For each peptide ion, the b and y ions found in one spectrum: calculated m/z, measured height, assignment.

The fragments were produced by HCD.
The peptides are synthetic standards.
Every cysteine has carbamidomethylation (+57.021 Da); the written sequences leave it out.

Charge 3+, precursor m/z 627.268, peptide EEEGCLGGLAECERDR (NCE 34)
175.12	24	y1
223.63	1	y3++
259.09	8	b2
290.15	1	y2
368.16	4	y5++
432.69	2	y6++
446.25	2	y3
468.20	7	y7++
524.75	4	y8++
553.26	16	y9++
581.77	100	y10++
638.31	55	y11++
718.32	23	y12++
735.32	2	y5
746.84	50	y13++
811.36	30	y14++
875.88	3	y15++
935.40	1	y7
1145.48	6	b11

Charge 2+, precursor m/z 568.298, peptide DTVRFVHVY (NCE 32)
182.08	9	y1
217.08	2	b2
281.15	14	y2
359.70	1	b6++
418.21	6	y3
428.23	100	b7++
472.25	4	b4
477.76	12	b8++
510.78	3	y8++
619.32	9	b5
718.39	76	b6
820.45	1	y6
855.45	49	b7

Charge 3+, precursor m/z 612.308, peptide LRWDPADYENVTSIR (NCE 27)
175.12	6	y1
270.19	2	b2
286.15	3	b4++
288.20	3	y2
334.68	11	b5++
370.20	7	b6++
375.24	21	y3
427.71	17	b7++
456.27	2	b3
476.28	100	y4
491.25	3	y8++
509.24	20	b8++
571.30	44	b4
573.76	16	b9++
575.35	28	y5
630.79	10	b10++
632.81	2	y11++
668.35	8	b5
680.32	16	b11++
689.39	73	y6
730.84	3	b12++
739.39	24	b6
818.44	30	y7
854.42	91	b7
981.50	9	y8
1017.48	25	b8
1096.53	10	y9
1146.52	15	b9
1260.56	13	b10

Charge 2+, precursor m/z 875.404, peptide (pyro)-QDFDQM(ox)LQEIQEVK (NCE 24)
147.11	53	y1
246.18	16	y2
375.22	26	y3
489.16	25	b4
503.28	72	y4
616.37	29	y5
617.22	29	b5
745.41	57	y6
762.37	19	y12++
764.26	100	b6
873.47	72	y7
877.34	25	b7
986.55	60	y8
1133.59	39	y9
1134.44	35	b9
1247.52	14	b10
1376.67	13	y11

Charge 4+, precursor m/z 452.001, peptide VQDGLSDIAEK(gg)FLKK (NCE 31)
147.11	21	y1
228.13	18	b2
275.21	15	y2
343.16	5	b3
388.29	5	y3
389.25	6	y5++
400.18	36	b4
431.58	2	y10+++
453.77	10	y6++
489.29	100	y7++
513.27	11	b5
535.36	10	y4
545.83	47	y8++
600.30	2	b6
603.35	38	y9++
646.86	41	y10++
715.33	13	b7
777.50	17	y5
906.54	13	y6
977.58	21	y7

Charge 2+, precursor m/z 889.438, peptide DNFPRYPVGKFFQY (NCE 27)
182.08	5	y1
230.08	100	b2
310.14	68	y2
377.15	23	b3
457.21	38	y3
474.20	1	b4
587.80	7	b10++
604.28	21	y4
630.30	26	b5
652.84	21	y10++
661.34	68	b11++
701.37	53	y11++
732.37	13	y5
734.87	53	b12++
774.90	23	y12++
789.39	35	y6
793.36	63	b6
798.90	76	b13++
831.92	93	y13++
985.51	19	y8
989.48	78	b8
1046.51	30	b9
1148.58	5	y9
1174.60	57	b10
1304.68	3	y10
1321.67	20	b11
1401.73	4	y11
1468.74	3	b12